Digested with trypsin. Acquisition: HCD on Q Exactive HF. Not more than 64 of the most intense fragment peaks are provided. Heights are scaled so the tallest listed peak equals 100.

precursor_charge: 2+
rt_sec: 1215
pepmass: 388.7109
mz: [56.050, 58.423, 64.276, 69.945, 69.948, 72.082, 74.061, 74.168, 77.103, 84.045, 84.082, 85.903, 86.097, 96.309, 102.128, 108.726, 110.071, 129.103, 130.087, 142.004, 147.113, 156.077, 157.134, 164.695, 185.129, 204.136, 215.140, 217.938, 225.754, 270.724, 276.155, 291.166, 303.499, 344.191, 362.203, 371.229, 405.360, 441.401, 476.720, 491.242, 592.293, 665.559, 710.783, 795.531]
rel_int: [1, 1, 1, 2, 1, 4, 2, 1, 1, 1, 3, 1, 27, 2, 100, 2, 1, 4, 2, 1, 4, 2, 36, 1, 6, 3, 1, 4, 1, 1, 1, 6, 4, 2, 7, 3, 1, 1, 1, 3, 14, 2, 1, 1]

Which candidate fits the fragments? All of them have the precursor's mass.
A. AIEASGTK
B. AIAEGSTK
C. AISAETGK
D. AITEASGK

Answer: D, AITEASGK.

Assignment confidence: 99%
Explained peaks: 74.06: immonium T, 84.05: immonium E-H2O, 84.08: immonium K-NH3, 86.10: immonium L/I, 129.10: y1-H2O, 130.09: y1-NH3, 147.11: y1, 157.13: a2, 185.13: b2, 204.14: y2, 215.14: internal-IT, 291.17: y3, 344.19: y4-H2O, 362.20: y4, 491.24: y5, 592.29: y6